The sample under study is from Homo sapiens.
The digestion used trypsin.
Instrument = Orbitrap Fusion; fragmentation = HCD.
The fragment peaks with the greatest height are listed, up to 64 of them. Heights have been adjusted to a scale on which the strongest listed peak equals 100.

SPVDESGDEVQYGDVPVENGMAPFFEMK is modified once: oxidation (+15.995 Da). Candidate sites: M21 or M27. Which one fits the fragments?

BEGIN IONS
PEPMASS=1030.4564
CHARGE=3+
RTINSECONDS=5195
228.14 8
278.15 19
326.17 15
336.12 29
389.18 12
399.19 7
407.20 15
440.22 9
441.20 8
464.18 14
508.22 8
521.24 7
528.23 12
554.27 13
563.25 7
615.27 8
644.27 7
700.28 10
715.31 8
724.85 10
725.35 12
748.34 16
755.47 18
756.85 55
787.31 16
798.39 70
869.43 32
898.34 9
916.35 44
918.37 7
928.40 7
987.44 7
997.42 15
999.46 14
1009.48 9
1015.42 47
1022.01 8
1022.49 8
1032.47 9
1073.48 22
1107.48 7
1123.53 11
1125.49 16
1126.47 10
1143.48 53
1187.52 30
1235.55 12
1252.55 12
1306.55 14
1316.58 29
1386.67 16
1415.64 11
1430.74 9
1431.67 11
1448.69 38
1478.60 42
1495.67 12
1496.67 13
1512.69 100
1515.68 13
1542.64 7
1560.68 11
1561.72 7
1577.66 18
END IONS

y2 at 278.15, y6 at 798.39 and y7 at 869.43: consistent with M21, not with M27. Result: site M21, SPVDESGDEVQYGDVPVENGM(+15.99)APFFEMK.

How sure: 98%
Annotated peaks: 1512.69 [y13], 798.39 [y6], 756.85 [y13++], 1143.48 [b11], 1015.42 [b10], 916.35 [b9], 1478.60 [b14], 1448.69 [y13-CH4SO], 869.43 [y7], 1187.52 [y10], 1316.58 [y11], 336.12 [int YGD], 1073.48 [y9], 278.15 [y2], 1577.66 [b15], 1125.49 [b11-H2O], 787.31 [b8], 748.34 [y13-NH3++], 997.42 [b10-H2O], 407.20 [y3], 326.17 [int PVE], 1306.55 [b12], 464.18 [int QYGD], 554.27 [y4], 1496.67 [y13-NH3 isotope], 1495.67 [y13-NH3], 528.23 [b5], 389.18 [y3-H2O], 725.35 [y13-CH4SO++ isotope], 1415.64 [y12], 1123.53 [y10-CH4SO], 724.85 [y13-CH4SO++], 898.34 [b9-H2O], 1009.48 [y9-CH4SO], 440.22 [int PVEN], 228.14 [int VQ], 441.20 [int PVDE], 615.27 [b6], 521.24 [int PFFE], 399.19 [b4], 644.27 [int PVENGM(+15.99)]